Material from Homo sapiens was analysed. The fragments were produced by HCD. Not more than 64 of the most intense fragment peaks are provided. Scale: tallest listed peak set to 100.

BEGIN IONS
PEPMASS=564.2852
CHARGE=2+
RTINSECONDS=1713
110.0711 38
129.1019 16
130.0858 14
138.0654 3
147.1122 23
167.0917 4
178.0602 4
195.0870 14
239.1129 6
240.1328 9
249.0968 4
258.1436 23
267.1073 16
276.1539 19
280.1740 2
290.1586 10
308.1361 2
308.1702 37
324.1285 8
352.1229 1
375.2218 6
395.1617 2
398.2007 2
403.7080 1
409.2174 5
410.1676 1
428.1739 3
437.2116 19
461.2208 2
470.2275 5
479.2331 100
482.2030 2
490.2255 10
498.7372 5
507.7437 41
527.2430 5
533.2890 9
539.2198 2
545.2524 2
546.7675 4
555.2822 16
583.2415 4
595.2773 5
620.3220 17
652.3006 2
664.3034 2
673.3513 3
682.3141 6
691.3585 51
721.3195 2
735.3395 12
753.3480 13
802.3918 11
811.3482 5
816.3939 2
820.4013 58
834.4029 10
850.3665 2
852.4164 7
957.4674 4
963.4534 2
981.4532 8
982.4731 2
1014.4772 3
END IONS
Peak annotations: y1 (147.1122) | y2 (276.1539) | y3 (375.2218) | y5 (533.2890) | y6 (620.3220) | y7 (691.3585) | y8 (820.4013) | y9 (957.4674) | y9^2 (479.2331) | y10 (1014.4772) | y10^2 (507.7437) | b3 (308.1702) | b4 (437.2116) | b6 (595.2773) | b7 (652.3006) | b8 (753.3480) | b9 (852.4164) | b10 (981.4532) | y1-H2O (129.1019) | y1-NH3 (130.0858) | y2-H2O (258.1436) | y7-H2O (673.3513) | y8-H2O (802.3918) | y9-H2O^2 (470.2275) | y10-H2O^2 (498.7372) | b3-H2O (290.1586) | b8-H2O (735.3395) | b9-H2O (834.4029) | b10-H2O (963.4534) | a3 (280.1740) | a4 (409.2174) | parent-H2O^2 (555.2822) | int. GH-CO (167.0917) | int. GH (195.0870) | int. HE-CO (239.1129) | int. HE-H2O (249.0968) | int. HE (267.1073) | int. GHE (324.1285) | Imm-H (110.0711)
Peptide: LGHEASGTVEK (confident, 99%)
Modifications: none
Mass error: -5.3 ppm
Cleavages seen: 10 of 10
Source protein: Sorbitol dehydrogenase (SORD, Q00796)
Location: 68-78
Organism: Homo sapiens
Precursor neutral mass: 1126.556 Da
Residues the ladder does not order: none